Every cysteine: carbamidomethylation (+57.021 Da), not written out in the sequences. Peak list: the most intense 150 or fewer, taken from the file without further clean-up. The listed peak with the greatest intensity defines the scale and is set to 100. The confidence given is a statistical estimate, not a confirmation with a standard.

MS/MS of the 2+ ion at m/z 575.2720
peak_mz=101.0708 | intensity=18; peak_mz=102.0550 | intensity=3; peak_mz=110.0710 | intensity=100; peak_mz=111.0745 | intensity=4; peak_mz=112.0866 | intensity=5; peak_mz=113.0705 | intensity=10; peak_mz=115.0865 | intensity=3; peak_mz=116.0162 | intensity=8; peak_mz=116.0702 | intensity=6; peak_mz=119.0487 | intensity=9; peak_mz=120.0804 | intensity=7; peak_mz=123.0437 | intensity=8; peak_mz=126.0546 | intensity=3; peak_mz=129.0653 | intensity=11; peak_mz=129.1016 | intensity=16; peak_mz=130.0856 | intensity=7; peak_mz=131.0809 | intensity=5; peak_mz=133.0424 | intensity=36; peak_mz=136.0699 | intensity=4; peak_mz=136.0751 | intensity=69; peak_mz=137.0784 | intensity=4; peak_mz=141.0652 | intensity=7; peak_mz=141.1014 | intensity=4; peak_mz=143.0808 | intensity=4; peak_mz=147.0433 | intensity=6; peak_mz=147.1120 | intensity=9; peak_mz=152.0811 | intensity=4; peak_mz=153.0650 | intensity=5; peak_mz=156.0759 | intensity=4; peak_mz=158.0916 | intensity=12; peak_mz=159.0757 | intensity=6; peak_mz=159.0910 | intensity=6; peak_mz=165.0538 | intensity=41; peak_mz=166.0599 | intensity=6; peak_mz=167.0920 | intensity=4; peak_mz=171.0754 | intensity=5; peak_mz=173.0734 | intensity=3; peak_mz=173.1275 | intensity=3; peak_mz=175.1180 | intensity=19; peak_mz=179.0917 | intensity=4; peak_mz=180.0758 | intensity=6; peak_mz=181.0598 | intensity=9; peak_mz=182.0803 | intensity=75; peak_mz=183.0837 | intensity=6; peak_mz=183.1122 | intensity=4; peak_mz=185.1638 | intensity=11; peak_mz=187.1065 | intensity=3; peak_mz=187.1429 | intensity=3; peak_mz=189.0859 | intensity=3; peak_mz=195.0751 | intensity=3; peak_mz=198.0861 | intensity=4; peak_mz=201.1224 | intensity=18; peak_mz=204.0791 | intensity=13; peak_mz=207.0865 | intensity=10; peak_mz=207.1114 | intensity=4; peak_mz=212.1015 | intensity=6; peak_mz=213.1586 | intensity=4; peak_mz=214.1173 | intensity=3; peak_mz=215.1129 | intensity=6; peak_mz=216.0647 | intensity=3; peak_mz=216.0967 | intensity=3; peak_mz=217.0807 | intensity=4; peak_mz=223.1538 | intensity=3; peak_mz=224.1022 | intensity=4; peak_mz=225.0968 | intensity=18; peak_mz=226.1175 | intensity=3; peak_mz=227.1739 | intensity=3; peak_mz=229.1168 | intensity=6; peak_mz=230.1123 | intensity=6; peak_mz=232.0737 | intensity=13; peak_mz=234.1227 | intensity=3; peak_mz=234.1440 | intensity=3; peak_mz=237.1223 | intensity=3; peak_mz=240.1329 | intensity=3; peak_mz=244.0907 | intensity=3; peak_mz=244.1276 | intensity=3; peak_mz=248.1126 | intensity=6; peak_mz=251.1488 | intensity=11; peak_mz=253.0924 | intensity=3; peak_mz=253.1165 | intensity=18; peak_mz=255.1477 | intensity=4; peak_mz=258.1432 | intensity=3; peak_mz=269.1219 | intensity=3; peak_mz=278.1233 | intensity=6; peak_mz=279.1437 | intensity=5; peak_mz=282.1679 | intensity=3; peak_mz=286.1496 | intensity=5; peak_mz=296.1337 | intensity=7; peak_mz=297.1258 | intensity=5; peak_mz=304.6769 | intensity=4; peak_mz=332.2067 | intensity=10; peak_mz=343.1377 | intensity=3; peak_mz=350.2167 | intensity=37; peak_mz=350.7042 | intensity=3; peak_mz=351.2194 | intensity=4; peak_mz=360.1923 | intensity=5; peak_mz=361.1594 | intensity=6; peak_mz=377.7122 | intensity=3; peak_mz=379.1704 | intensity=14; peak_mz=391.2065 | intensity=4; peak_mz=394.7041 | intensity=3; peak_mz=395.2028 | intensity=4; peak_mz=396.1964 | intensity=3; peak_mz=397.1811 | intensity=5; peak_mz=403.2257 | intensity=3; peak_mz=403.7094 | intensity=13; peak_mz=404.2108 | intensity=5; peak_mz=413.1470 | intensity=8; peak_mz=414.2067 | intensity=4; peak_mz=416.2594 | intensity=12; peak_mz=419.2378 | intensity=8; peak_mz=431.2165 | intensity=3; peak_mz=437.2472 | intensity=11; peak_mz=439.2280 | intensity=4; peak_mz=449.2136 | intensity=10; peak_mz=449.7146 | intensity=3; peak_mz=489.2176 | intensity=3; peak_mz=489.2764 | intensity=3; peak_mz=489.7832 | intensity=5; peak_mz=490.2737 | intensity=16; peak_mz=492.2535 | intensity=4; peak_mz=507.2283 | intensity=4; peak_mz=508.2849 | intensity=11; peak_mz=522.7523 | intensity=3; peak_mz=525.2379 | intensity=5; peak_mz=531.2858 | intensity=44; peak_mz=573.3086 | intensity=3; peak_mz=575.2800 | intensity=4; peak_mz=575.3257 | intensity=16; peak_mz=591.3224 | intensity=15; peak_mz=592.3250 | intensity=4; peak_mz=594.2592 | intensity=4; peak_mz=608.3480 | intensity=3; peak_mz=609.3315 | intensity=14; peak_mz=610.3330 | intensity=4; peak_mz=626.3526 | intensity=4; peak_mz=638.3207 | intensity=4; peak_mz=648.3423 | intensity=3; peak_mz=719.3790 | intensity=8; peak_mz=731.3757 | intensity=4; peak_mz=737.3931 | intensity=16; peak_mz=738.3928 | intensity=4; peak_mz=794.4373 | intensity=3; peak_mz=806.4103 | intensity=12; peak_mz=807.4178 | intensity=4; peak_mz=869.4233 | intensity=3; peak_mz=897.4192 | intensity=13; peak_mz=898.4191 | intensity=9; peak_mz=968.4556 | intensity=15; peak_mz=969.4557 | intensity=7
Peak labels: 182.0803: y_1, 253.1165: y_2, 413.1470: y_3, 213.1586: b_2, 350.2167: b_3, 437.2472: b_4, 508.2849: b_5, 609.3315: b_6, 737.3931: b_7, 897.4192: b_8, 449.2136: b_8^2+, 968.4556: b_9, 332.2067: b_3-H2O, 419.2378: b_4-H2O, 490.2737: b_5-H2O, 591.3224: b_6-H2O, 719.3790: b_7-H2O, 360.1923: b_7-H2O^2+, 185.1638: a_2, 869.4233: a_8, 131.0809: internal SA-CO, 141.0652: internal SA-H2O, 159.0757: internal SA, 204.0791: internal CA-CO, 207.0865: internal HS-H2O, 212.1015: internal TQ-H2O, 223.1538: internal IH-CO, 225.0968: internal HS, 230.1123: internal TQ, 232.0737: internal CA, 251.1488: internal IH, 278.1233: internal HSA-H2O, 296.1337: internal HSA, 397.1811: internal HSAT, 101.0708: imm. Q, 110.0710: imm. H, 133.0424: imm. C(cam), 136.0751: imm. Y, 111.0745: imm. H M+1, 137.0784: imm. Y M+1, 183.0837: y_1 M+1, 351.2194: b_3 M+1, 449.7146: b_8^2+ M+1, 592.3250: b_6-H2O M+1, 610.3330: b_6 M+1, 738.3928: b_7 M+1, 898.4191: b_8 M+1, 969.4557: b_9 M+1
Putative peptide: VIHSATQCAY - almost certain
Calculated monoisotopic mass: 1148.5284 Da
Bonds covered: 8 of 9
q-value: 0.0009
Source protein: BMA-TLN-1, isoform a (bma-tln-1, A0A0J9Y905)
Protein's organism: Brugia malayi
Order taken from the database: V1-I2

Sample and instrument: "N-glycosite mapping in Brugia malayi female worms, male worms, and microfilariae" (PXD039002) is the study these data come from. Organism of origin: Brugia malayi. The sample: material: microfilariae; time: microfilariae; treatment: PNGase F deglycosylation in 18O water; extract: total tryptic peptides (no enrichment). The protease used was trypsin. The mass spectrometer used was Q Exactive, with HCD as the fragmentation method.